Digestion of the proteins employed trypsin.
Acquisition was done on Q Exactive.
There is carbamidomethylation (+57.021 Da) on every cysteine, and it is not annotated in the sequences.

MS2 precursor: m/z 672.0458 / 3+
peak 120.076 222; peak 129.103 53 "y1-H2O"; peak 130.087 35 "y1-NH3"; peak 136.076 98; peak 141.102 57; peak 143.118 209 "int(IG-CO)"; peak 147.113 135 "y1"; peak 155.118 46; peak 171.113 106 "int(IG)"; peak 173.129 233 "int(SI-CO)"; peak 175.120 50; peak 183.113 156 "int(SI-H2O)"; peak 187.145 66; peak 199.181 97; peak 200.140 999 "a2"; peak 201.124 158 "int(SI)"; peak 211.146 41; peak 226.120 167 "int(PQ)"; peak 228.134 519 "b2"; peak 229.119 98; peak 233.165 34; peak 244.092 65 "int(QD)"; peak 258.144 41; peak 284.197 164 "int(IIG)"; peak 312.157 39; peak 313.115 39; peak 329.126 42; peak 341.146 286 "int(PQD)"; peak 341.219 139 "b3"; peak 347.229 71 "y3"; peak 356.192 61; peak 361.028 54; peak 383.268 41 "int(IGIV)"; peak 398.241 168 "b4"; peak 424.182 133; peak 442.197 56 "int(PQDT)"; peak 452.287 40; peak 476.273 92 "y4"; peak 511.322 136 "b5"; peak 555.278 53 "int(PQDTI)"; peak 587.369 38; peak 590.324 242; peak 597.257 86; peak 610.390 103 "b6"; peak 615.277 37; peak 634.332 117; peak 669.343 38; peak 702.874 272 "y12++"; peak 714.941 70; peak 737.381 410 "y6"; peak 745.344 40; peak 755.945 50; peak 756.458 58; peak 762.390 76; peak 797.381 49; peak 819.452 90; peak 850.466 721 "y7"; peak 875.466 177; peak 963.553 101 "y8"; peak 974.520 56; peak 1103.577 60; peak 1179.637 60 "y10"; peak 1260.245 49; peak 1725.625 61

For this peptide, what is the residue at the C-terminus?
Lysine, i.e. K.

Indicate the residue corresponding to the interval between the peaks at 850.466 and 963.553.
Here the gap is 113.087, a match for leucine or isoleucine (L/I) with its residue mass of 113.084.

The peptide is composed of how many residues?
It contains 18 residues.

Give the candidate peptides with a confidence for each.
NIIGIVPQDTILFNESIK
Assignment confidence: 0.99

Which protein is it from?
Multidrug resistance protein 2 (PF3D7_1447900, Q8IKZ6), residues 761 to 778.

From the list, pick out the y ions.
y1, y3, y4, y6, y7, y8, y10 and y12.

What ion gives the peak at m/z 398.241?
The annotation at m/z 398.241 is b4, which stands for the first 4 residues (NIIG), charge 1+.

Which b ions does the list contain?
b2, b3, b4, b5 and b6.